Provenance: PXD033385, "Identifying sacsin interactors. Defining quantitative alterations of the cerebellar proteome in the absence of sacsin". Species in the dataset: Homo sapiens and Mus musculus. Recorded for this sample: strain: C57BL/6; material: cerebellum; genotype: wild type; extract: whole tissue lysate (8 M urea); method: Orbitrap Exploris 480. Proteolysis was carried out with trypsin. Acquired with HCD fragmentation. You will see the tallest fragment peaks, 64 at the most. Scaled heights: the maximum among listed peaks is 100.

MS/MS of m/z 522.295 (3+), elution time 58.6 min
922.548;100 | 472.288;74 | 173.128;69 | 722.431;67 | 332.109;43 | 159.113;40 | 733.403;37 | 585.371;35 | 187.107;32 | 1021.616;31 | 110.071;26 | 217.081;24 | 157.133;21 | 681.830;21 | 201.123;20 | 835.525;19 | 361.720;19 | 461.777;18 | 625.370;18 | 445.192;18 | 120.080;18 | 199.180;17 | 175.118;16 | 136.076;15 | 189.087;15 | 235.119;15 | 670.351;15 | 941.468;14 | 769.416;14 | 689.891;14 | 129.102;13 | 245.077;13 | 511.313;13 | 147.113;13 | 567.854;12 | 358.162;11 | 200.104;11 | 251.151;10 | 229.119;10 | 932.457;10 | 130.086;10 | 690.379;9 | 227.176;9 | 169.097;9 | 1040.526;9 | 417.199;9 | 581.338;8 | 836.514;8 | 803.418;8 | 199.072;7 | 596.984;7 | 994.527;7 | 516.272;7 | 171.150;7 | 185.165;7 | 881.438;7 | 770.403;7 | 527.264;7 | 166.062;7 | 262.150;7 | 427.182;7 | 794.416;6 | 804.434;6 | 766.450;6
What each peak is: 175.118: y1 +R, 262.150: y2 +S, 472.288: y4 +PL, 585.371: y5 +L, 722.431: y6 +H, 361.720: y6++, 835.525: y7 +I, 922.548: y8 +S, 461.777: y8++, 1021.616: y9 +V, 511.313: y9++, 567.854: y10++ +L, 625.370: y11++ +D, 689.891: y12++ +E, 733.403: y13++ +S, 187.107: b2 +VS, 169.097: b2-H2O, 159.113: a2, 173.128: int(SI-CO), 189.087: int(SE-CO), 199.072: int(SE-H2O), 201.123: int(SI), 217.081: int(SE), 229.119: int(DL), 245.077: int(ED), 251.151: int(IH), 332.109: int(SED), 358.162: int(EDL), 445.192: int(SEDL), 110.071: Imm-H
Candidates:
#1 VSEDLVSIHLPLSR (0.99)
Formula: C69H117N19O22; Theoretical neutral mass: 1563.8621 Da; Bond coverage: 12 of 13; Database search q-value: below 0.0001; Residues whose order the peaks leave open: P11-L12